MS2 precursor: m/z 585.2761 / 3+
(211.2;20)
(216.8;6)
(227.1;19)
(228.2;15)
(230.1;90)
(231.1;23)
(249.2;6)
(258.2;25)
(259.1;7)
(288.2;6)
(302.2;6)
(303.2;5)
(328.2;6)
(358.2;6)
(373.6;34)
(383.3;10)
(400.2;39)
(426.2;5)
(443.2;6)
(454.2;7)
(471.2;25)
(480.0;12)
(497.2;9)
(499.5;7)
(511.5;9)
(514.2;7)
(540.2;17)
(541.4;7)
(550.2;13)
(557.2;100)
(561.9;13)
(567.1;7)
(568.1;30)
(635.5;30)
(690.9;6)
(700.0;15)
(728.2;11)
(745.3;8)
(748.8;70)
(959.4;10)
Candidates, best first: {"(-17.03)-QFPEFTFEPSETRR": 0.99}
Mods: cyclisation to pyroglutamate on the N-terminus
Monoisotopic mass: 1752.8107 Da
Mass error: -2.4 ppm
Bond coverage: 7 of 13
Species: Bacillus subtilis
Precursor neutral mass: 1752.806 Da
Order not shown by the fragments: Q1-F2, F7-E8, P9-E11, T12-R14
Annotation: 216.8 y3++, 328.2 a3+, 373.6 y6++, 499.5 y12+++, 511.5 y8++, 561.9 y9++, 635.5 y10++, 690.9 y11-H2O++, 700.0 y11++, 728.2 y6-NH3+, 745.3 y6+, 748.8 y12++

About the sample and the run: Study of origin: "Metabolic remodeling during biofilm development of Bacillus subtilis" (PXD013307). Source species: Bacillus subtilis subsp. subtilis NCIB 3610 = ATCC 6051 = DSM 10. The sample: strain: NCIB 3610; material: pellicle biofilm cells; time: 32 h. The digesting enzyme was trypsin. Fragmented by HCD. MS2 resolution: low (0.5 m/z tolerance).